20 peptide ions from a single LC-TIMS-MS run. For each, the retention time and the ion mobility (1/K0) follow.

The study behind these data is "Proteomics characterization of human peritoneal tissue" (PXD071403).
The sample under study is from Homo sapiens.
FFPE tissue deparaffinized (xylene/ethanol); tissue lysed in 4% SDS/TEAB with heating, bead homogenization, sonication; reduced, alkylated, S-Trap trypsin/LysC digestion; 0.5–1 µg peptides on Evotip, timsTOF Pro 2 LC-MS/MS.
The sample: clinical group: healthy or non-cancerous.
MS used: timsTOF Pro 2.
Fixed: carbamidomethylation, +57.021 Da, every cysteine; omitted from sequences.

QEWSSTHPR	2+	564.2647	6.3	0.851
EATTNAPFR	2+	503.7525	9.6	0.796
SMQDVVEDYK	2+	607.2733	19.1	0.888
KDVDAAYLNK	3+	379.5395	9.1	0.705
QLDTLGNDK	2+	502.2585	9.4	0.824
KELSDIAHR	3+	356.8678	7.1	0.687
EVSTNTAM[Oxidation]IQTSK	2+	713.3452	8.6	0.953
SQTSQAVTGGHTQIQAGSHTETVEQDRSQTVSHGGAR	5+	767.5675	9.2	0.964
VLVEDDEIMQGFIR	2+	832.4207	33.3	1.035
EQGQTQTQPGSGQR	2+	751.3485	4.4	0.938
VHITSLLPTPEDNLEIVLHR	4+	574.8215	32.7	0.824
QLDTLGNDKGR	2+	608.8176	7.5	0.897
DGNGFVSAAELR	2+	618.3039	22.1	0.915
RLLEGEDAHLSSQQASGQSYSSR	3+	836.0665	12.9	0.952
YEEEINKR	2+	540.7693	6.0	0.854
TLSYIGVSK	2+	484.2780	15.8	0.805
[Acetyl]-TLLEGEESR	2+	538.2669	10.5	0.891
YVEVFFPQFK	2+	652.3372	33.6	0.903
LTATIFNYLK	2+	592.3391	32.9	0.889
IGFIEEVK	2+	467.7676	22.0	0.832